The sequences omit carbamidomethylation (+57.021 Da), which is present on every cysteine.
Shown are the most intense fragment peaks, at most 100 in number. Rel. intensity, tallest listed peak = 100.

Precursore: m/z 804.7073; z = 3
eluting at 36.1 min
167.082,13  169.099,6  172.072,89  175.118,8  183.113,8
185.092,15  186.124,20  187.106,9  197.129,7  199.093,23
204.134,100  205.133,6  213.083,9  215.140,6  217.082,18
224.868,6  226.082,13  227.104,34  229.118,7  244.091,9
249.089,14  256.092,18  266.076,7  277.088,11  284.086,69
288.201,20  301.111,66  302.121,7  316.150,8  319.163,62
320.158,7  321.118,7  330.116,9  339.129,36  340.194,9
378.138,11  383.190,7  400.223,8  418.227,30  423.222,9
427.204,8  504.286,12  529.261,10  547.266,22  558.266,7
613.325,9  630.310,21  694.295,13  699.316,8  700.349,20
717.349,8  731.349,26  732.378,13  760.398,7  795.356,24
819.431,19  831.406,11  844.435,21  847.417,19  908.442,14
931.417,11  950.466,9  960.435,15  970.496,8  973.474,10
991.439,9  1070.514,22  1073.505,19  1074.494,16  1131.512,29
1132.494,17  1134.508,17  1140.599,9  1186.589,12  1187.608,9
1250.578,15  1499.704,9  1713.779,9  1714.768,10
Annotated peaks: {"y2": 204.134, "y3": 319.163, "y4": 418.227, "y5": 547.266, "y6": 694.295, "y7": 795.356, "y8": 908.442, "b2": 172.072, "b3": 301.111, "b10": 1131.512, "y2-H2O": 186.124, "y2-NH3": 187.106, "y4-H2O": 400.223, "y5-H2O": 529.261, "y6-CH4SO": 630.310, "y8-CH4SO": 844.435, "b3-NH3": 284.086, "int. SEV": 316.150}
Best hit: GNEMSEVLRDFPELTM[+15.9949]EVDGK 0.99
Calculated mass: 2411.0985 Da
Error: +0.7 ppm
Intensity explained: 45%
Source protein: V-type proton ATPase catalytic subunit A (Atp6v1a, P50516)
Residues: 281-301
Taxon: Mus musculus
Observed mass: 2411.100 Da
Order not shown by the fragments: G1-N2, M4-D10, F11-E13, G20-K21

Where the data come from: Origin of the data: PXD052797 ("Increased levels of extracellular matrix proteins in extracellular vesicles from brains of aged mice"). Sample from Mus musculus. Recorded for this sample: strain: C57BL/6J; material: brain extracellular vesicles. The proteins were cleaved with trypsin. Instrument | Q Exactive HF.